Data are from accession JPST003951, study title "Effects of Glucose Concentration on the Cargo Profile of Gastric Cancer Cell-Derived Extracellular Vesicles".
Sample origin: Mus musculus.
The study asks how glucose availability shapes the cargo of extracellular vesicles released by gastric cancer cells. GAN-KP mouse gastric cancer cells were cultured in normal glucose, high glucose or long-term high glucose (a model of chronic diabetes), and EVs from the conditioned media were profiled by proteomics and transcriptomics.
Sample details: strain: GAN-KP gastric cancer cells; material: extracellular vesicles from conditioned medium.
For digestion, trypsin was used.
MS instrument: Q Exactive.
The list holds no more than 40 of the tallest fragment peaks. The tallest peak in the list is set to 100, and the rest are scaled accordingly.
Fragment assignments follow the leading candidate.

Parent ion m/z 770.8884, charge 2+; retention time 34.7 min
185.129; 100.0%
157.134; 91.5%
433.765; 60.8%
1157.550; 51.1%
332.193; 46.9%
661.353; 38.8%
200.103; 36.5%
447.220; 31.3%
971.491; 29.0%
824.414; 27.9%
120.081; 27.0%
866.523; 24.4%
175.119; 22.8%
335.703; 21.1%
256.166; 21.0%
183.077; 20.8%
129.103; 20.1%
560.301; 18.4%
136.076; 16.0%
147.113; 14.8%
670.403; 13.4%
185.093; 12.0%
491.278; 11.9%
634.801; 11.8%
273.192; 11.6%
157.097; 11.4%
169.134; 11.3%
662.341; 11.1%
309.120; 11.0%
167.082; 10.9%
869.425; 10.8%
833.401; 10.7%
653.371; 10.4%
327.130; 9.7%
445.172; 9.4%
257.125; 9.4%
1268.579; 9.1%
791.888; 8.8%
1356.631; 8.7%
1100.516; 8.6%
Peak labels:
| m/z | ion |
|---|---|
| 147.113 | y1 +K |
| 332.193 | y3 +GQ |
| 447.220 | y4 +D |
| 560.301 | y5 +L |
| 661.353 | y6 +T |
| 824.414 | y7 +Y |
| 971.491 | y8 +F |
| 1100.516 | y9 +E |
| 1157.550 | y10 +G |
| 1356.631 | y12 +AQ |
| 185.129 | b2 +AL |
| 256.166 | b3 +A |
| 129.103 | y1-H2O |
| 1268.579 | y11-NH3 |
| 157.134 | a2 |
| 200.103 | int. AQ |
| 257.125 | int. AQG |
| 120.081 | Imm-F |
| 136.076 | Imm-Y |
Peptide: ALAQGEFYTLDGQK
P(correct): 99%
Modified residues: none
Calculated mass: 1539.7569 Da
Explained intensity: 65%
Cleavages seen: 11 of 13
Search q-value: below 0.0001
Organism: Mus musculus
Observed mass: 1539.762 Da
Order taken from the database: A1-L2, G12-Q13